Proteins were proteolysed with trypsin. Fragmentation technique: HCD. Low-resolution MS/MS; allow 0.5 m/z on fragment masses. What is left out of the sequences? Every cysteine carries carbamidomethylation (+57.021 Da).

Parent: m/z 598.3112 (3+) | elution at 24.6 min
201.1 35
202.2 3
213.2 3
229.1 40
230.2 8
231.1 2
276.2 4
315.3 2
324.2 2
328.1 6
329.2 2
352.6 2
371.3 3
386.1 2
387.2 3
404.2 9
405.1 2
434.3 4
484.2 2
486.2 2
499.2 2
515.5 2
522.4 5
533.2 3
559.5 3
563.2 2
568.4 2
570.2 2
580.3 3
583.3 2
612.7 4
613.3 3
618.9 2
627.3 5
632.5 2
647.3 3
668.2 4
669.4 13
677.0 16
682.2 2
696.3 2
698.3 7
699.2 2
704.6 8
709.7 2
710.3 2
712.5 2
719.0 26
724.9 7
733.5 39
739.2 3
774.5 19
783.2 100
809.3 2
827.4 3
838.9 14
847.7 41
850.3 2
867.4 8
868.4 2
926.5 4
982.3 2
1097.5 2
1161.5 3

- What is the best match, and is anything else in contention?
  VEVIVRDDYGNETRK
Reliability: 99%

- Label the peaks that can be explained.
  201.1,a2
229.1,b2
328.1,b3
387.2,y3-17
404.2,y3
405.1,y3 M+1
434.3,y7^2+
533.2,y4
627.3,y10^2+
647.3,y5
677.0,y11^2+
733.5,y12^2+
783.2,y13^2+
838.9,y14-17^2+ or y14-18^2+
847.7,y14^2+
867.4,y7
868.4,y7 M+1
926.5,b8
1097.5,y9

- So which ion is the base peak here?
  The peak at m/z 783.2 is the ion y13^2+, which here means the last 13 residues (VIVRDDYGNETRK), charge 2+.

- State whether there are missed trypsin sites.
  2, C-terminal to R6 and R14.

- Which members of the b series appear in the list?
  b2, b3 and b8.

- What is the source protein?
  Bacillopeptidase F (bpr, P16397), residues 1407 to 1421.